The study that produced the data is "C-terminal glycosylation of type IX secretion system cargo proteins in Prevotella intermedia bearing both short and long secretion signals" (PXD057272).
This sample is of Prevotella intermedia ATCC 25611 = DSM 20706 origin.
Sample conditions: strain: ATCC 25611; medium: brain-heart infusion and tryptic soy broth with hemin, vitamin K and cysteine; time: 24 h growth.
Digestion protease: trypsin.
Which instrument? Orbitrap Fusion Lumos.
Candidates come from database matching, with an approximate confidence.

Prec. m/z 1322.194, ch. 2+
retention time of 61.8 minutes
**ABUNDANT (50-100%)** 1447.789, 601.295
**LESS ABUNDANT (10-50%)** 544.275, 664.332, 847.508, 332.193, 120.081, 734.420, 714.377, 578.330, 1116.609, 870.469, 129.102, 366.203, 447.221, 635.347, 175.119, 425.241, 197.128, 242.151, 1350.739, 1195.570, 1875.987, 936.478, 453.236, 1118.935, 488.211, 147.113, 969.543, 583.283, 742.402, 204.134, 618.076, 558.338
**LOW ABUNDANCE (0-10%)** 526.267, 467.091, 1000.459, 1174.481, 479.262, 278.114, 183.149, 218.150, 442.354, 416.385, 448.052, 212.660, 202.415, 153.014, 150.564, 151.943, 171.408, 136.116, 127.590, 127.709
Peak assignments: 147.113 [y1]; 204.134 [y2]; 332.193 [y4]; 447.221 [y5]; 544.275 [y6]; 601.295 [y7]; 714.377 [y8]; 870.469 [y10]; 969.543 [y11]; 1350.739 [y15]; 1447.789 [y16]; 936.478 [b8]; 129.102 [y1-H2O]; 479.262 [int(PPNGI)]; 578.330 [int(PPNGIV)]; 120.081 [imm. F]
Interpretation: VLFSDLNFM[+15.9949]LPPNGIVGVIGPN[+0.9840]GAGK
Estimated probability: 0.90
Chemical formula: C121H191N29O35S; Theoretical neutral mass: 2642.3778 Da; Explained intensity: 48%; Bond coverage: 12 of 25; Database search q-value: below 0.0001; Protein's organism: Prevotella intermedia; Order taken from the database: V1-F8, M9-L10, P12-I15, G17-V18, G23-A24